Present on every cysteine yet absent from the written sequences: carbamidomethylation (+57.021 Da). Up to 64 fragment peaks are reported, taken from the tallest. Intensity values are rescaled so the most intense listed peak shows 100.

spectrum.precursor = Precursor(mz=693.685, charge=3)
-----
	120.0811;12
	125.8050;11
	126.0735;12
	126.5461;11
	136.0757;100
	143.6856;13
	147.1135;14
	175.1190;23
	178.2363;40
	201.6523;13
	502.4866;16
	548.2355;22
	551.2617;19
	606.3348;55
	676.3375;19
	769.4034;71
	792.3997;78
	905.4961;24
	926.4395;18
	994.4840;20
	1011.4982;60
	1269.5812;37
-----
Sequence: SPTHQIQIYNQYGQFVR
How sure: 0.90
Modified residues: none | Elemental formula: C94H139N27O27 | Share of listed intensity explained: 67% | Bonds covered: 7 of 16 | Neutral mass: 2078.033 Da | Stretches of unproven order: S1-Q5, I6-Q7, N10-Q11, G13-V16
Ion assignments:
-----
	120.0811;12 = immonium F
	125.8050;11 = ?
	126.0735;12 = ?
	126.5461;11 = ?
	136.0757;100 = immonium Y
	143.6856;13 = ?
	147.1135;14 = ?
	175.1190;23 = y1
	178.2363;40 = ?
	201.6523;13 = ?
	502.4866;16 = ?
	548.2355;22 = ?
	551.2617;19 = b5
	606.3348;55 = y5
	676.3375;19 = ?
	769.4034;71 = y6
	792.3997;78 = b7
	905.4961;24 = b8
	926.4395;18 = ?
	994.4840;20 = y8-NH3
	1011.4982;60 = y8
	1269.5812;37 = ?
-----

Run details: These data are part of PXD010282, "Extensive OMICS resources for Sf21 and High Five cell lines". Species listed for the study: Spodoptera frugiperda and Trichoplusia ni. Sample details: strain: High Five; material: cells; extract: tryptic peptides, high pH reversed-phase prefractionated; method: MaxQuant Andromeda peak list, HCD FTMS. Digested with trypsin. Fragments with a clear isotope pattern were recalculated as singly charged ions.